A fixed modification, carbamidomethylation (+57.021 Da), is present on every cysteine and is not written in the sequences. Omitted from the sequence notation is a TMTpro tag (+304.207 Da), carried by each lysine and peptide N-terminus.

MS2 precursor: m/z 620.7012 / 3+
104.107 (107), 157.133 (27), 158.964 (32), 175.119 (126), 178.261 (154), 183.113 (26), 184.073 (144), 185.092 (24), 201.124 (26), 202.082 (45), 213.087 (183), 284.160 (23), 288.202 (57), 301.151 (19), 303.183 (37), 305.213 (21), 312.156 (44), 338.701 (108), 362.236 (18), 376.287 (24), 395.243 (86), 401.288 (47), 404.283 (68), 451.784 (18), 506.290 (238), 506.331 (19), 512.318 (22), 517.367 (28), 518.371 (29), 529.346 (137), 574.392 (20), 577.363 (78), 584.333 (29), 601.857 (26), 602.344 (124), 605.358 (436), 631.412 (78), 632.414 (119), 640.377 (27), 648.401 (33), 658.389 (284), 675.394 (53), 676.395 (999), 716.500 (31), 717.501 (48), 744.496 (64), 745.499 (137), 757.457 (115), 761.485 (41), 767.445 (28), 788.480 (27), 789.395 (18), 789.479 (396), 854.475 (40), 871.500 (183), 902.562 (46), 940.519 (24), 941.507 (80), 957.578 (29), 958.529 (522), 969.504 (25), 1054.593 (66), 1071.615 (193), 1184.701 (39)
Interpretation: GSGVALLSNVEQLLR
Confidence in the match: 99%
Not ruled out: none
Matched intensity: 71% | Bonds covered: 13 of 14 | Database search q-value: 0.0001 | Protein's organism: Mus musculus | Observed mass: 1859.082 Da | Stretches of unproven order: S2-G3
Ion assignments:
104.107 107 ?
157.133 27 ?
158.964 32 ?
175.119 126 y1
178.261 154 ?
183.113 26 int. LS-H2O
184.073 144 int. SN-H2O
185.092 24 ?
201.124 26 int. LS
202.082 45 int. SN
213.087 183 ?
284.160 23 ?
288.202 57 y2
301.151 19 int. SNV
303.183 37 ?
305.213 21 intact tag
312.156 44 ?
338.701 108 ?
362.236 18 b1
376.287 24 ?
395.243 86 ?
401.288 47 y3
404.283 68 ?
451.784 18 ?
506.290 238 b3
506.331 19 ?
512.318 22 y4-NH3
517.367 28 ?
518.371 29 ?
529.346 137 y4
574.392 20 ?
577.363 78 a4
584.333 29 ?
601.857 26 ?
602.344 124 ?
605.358 436 b4
631.412 78 ?
632.414 119 ?
640.377 27 y5-H2O
648.401 33 a5
658.389 284 y5
675.394 53 ?
676.395 999 b5
716.500 31 ?
717.501 48 ?
744.496 64 ?
745.499 137 ?
757.457 115 y6
761.485 41 a6
767.445 28 ?
788.480 27 ?
789.395 18 ?
789.479 396 b6
854.475 40 y7-NH3
871.500 183 y7
902.562 46 b7
940.519 24 y8-H2O
941.507 80 y8-NH3
957.578 29 ?
958.529 522 y8
969.504 25 ?
1054.593 66 y9-NH3
1071.615 193 y9
1184.701 39 y10

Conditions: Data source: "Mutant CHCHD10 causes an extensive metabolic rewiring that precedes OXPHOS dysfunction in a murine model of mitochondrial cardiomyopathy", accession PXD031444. Sample: Mus musculus. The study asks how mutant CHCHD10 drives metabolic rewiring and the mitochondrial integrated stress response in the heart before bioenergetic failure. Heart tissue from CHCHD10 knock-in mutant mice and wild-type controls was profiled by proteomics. Experimental condition: material: heart. Protease used: trypsin. Instrument and fragmentation method: Orbitrap Fusion Lumos, HCD.